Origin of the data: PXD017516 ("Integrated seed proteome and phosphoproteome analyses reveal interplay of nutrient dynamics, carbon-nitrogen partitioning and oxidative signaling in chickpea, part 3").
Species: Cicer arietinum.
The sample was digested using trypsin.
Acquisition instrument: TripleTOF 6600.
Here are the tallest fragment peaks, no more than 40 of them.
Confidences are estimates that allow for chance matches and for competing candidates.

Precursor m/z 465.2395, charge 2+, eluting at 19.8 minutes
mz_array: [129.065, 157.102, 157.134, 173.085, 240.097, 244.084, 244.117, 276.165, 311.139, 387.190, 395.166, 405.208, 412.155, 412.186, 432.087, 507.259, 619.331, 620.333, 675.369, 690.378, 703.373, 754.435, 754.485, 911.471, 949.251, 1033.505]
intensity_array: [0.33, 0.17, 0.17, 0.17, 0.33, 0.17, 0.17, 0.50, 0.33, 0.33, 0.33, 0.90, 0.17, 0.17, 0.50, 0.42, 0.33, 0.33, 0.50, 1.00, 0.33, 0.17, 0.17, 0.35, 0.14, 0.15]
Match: [Gln->pyro-Glu]-QQATLETR
Confidence: very high
Elemental formula: C38H64N12O15; Precursor error: +3.3 ppm; Explained intensity: 46%; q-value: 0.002; From protein: Glucose-6-phosphate isomerase (LOC101502187, A0A1S2XHA3); Location: 55-62
Identified fragments:
276.165	y2
405.208	y3
619.331	y5
690.378	y6
240.097	b2
311.139	b3
412.186	b4
507.259	b5-H2O